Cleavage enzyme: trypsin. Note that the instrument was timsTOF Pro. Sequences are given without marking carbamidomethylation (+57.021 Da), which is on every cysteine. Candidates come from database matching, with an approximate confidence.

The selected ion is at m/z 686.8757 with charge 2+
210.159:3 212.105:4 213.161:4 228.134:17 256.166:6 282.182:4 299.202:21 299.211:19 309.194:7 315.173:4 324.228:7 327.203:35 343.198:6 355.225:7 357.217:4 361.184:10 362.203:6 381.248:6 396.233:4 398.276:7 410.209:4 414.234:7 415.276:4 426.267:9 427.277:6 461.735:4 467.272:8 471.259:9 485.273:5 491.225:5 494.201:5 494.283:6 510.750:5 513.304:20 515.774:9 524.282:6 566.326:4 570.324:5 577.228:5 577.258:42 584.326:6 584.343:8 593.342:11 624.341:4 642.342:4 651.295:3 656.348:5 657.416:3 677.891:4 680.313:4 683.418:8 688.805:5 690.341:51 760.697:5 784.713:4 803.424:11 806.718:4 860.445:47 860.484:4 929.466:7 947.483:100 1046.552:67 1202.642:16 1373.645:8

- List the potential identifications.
  AVGVVSGLLSEGER (99%)

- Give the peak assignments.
  y3 +GER	361.184
y5 +SE	577.258
y6 +L	690.341
y7 +L	803.424
y8 +G	860.445
y9 +S	947.483
y10 +V	1046.552
y12 +GV	1202.642
b3 +AVG	228.134
b4 +V	327.203
b5 +V	426.267
b6 +S	513.304
b7 +G	570.324
b8 +L	683.418
y9-H2O	929.466
y13-H2O²⁺	642.342
b4-H2O	309.194
a5	398.276
VGV internal	256.166
GVVS internal	343.198

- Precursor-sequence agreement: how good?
  Theoretical m/z = 686.8752, thus error = +0.8 ppm.

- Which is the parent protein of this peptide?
  Methionine synthase (CCNA_02221, A0A0H3CA50), residues 522 to 535.

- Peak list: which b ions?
  b3, b4, b5, b6, b7 and b8.

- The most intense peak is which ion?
  The ion y9 accounts for m/z 947.483: the last 9 residues (SGLLSEGER), charge 1+.